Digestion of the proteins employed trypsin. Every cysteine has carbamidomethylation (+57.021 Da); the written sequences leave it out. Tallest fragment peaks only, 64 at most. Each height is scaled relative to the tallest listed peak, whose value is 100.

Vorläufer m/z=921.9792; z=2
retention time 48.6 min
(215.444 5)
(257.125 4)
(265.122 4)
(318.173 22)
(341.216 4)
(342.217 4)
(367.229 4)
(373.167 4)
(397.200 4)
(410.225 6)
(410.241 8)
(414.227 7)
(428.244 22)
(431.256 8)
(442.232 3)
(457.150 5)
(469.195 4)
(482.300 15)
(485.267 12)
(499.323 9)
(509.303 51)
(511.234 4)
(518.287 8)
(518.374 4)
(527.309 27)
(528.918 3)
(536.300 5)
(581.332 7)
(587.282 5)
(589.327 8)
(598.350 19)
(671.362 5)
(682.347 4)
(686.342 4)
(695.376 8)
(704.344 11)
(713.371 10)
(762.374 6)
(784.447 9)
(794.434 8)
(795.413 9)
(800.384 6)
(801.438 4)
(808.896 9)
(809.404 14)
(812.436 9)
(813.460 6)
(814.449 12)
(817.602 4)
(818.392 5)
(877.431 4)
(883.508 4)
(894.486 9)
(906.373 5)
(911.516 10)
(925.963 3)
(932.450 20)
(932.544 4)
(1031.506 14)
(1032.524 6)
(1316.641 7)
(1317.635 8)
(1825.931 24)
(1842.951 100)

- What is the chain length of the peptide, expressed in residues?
  18 residues in total.

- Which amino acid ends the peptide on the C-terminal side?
  K = lysine.

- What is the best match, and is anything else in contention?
  1. LINSVADVVNNDASINGK (prob. 99%)

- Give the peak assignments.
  {"318.17": "y3", "341.22": "b3", "373.17": "int. SVAD", "410.24": "b4-H2O", "414.23": "y4-NH3", "428.24": "b4", "431.26": "y4", "499.32": "a5", "509.30": "b5-H2O", "518.29": "y5", "527.31": "b5", "581.33": "b6-NH3", "589.33": "y6", "598.35": "b6", "686.34": "y7-H2O", "695.38": "b7-H2O", "704.34": "y7", "713.37": "b7", "784.45": "a8", "794.43": "b8-H2O", "795.41": "b8-NH3", "800.38": "y8-H2O", "808.90": "y16^2+", "809.40": "y16^2+ iso1", "812.44": "b8", "818.39": "y8", "894.49": "b9-NH3", "911.52": "b9", "932.45": "y9", "1031.51": "y10", "1316.64": "y13", "1317.64": "y13 iso1"}